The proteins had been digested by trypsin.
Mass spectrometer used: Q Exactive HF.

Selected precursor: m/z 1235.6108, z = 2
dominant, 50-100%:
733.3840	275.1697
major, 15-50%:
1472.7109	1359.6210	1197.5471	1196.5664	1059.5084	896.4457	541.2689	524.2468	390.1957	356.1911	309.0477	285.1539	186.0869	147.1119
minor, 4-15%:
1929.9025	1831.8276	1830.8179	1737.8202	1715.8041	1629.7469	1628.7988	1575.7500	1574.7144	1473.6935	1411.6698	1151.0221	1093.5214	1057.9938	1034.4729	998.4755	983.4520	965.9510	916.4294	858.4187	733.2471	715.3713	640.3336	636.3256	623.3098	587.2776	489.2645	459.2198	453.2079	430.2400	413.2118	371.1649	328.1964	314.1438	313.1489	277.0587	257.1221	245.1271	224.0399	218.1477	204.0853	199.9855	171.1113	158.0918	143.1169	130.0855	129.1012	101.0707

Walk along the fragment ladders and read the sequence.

The precursor appears at m/z 1235.6108 with charge 2+; its neutral mass is 2469.207 Da.

y series, read from the C-terminus, beginning at water plus a proton (19.018):
y1 147.1119: +128.0941 = K
y2 218.1477: +71.0358 = A
y3 275.1697: +57.0220 = G
y4 390.1957: +115.0260 = D
y5 489.2645: +99.0688 = V
y6 636.3256: +147.0611 = F
y7 733.3840: +97.0584 = P
y8 896.4457: +163.0617 = Y
y9 1059.5084: +163.0627 = Y
y10 1196.5664: +137.0580 = H
y11 1359.6210: +163.0546 = Y
y12 1472.7109: +113.0899 = L/I
y? 1628.7988: +156.0879 = a gap (could be R, or G + V, in either order)
Spacing between the final y ion and MH+: 841.42 = a gap (residues unknown)

b fragments, read from the N-terminus, starting with one proton (1.007):
b2 171.1113: +170.1040 = a gap (could be A + V, or G + L/I, in either order)
b3 285.1539: +114.0426 = N
b4 356.1911: +71.0372 = A
b5 413.2118: +57.0207 = G
b6 541.2689: +128.0571 = Q
b7 640.3336: +99.0647 = V
b? 998.4755: +358.1419 = a gap (residues unknown)
b? 1411.6698: +413.1943 = a gap (residues unknown)

Joining the ladders at b 640.3336 and y 1628.7988: 202.09 = a gap (could be A + M, or C + V, or T + T, in either order)

Partial sequence: [gap 170.1040]NAGQV[gap 202.09][gap 156.0879]LYHYYPFVDGAK. Leu and Ile weigh the same, so both are written L.

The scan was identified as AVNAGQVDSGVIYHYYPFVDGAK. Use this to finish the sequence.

170.1040: AV, 170.106 by calculation
202.09: DS, 202.059 by calculation
156.0879: GV, 156.090 by calculation
Whole peptide: calculated 2469.196 Da, measured 2469.207.

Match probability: 0.99
Annotation:
733.38 y7
275.17 y3
285.15 b3
896.45 y8
390.20 y4
1359.62 y11
1196.57 y10
186.09 internal-NA
1059.51 y9
356.19 b4
1472.71 y12
541.27 b6
524.25 b6-NH3
147.11 y1
489.26 y5
171.11 b2
143.12 a2
459.22 internal-PFVD
413.21 b5
371.16 internal-NAGQ
1411.67 b14
129.10 y1-H2O
640.33 b7
623.31 b7-NH3
245.13 internal-PF
1057.99 y19 2+
636.33 y6
257.12 internal-AGQ
1737.82 b16
1929.90 y17
715.37 y7-H2O
130.09 y1-NH3
218.15 y2
858.42 y15 2+
158.09 internal-NA-CO
101.07 immonium Q
1093.52 y20 2+
587.28 internal-PFVDGA
1628.80 y14
998.48 b11
328.20 a4